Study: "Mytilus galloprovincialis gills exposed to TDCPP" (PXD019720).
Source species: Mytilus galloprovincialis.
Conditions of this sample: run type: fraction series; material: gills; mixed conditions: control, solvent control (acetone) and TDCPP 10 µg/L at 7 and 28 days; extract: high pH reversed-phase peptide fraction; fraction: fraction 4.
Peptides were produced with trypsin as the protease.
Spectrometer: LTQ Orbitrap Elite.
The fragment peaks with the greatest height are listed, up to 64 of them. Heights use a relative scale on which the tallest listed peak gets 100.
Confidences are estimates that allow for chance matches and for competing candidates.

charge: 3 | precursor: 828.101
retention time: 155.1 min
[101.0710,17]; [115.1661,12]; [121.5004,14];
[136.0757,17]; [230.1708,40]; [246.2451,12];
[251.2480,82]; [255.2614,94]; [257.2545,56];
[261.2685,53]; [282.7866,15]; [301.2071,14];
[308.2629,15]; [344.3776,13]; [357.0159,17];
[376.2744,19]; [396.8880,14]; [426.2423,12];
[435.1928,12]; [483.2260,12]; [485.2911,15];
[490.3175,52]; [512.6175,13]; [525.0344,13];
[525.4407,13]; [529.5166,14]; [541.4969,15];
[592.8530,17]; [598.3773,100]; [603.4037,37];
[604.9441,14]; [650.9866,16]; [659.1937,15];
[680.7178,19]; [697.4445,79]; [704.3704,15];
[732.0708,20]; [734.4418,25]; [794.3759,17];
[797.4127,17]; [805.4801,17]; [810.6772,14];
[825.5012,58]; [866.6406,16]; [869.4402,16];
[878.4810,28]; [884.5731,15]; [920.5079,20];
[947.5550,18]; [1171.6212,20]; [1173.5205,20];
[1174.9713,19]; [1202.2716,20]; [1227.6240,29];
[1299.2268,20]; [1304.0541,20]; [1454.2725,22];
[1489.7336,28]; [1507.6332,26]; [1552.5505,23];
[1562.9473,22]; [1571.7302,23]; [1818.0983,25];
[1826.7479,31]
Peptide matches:
1) [TMT6plex]-APSIVQSEEGATYDAMLNK[TMT6plex] (prob. 99%)
Elemental formula: C102[13C]8H178N24[15N]2O36S
Calculated monoisotopic mass: 2481.2827 Da
Matched intensity: 32%
Bond coverage: 11 of 18
Protein's organism: Mytilus galloprovincialis
Precursor neutral mass: 2481.281 Da
Fragment assignments:
[101.0710,17] (immonium Q); [115.1661,12] (none); [121.5004,14] (none);
[136.0757,17] (immonium Y); [230.1708,40] (cleaved tag); [246.2451,12] (none);
[251.2480,82] (none); [255.2614,94] (none); [257.2545,56] (none);
[261.2685,53] (none); [282.7866,15] (none); [301.2071,14] (b1);
[308.2629,15] (none); [344.3776,13] (none); [357.0159,17] (none);
[376.2744,19] (y1); [396.8880,14] (none); [426.2423,12] (none);
[435.1928,12] (none); [483.2260,12] (none); [485.2911,15] (b3);
[490.3175,52] (y2); [512.6175,13] (none); [525.0344,13] (none);
[525.4407,13] (none); [529.5166,14] (none); [541.4969,15] (none);
[592.8530,17] (none); [598.3773,100] (b4); [603.4037,37] (y3);
[604.9441,14] (none); [650.9866,16] (none); [659.1937,15] (none);
[680.7178,19] (none); [697.4445,79] (b5); [704.3704,15] (none);
[732.0708,20] (none); [734.4418,25] (y4); [794.3759,17] (none);
[797.4127,17] (none); [805.4801,17] (y5); [810.6772,14] (none);
[825.5012,58] (b6); [866.6406,16] (none); [869.4402,16] (none);
[878.4810,28] (none); [884.5731,15] (none); [920.5079,20] (y6);
[947.5550,18] (none); [1171.6212,20] (none); [1173.5205,20] (none);
[1174.9713,19] (none); [1202.2716,20] (none); [1227.6240,29] (none);
[1299.2268,20] (none); [1304.0541,20] (none); [1454.2725,22] (none);
[1489.7336,28] (none); [1507.6332,26] (none); [1552.5505,23] (none);
[1562.9473,22] (none); [1571.7302,23] (none); [1818.0983,25] (none);
[1826.7479,31] (none)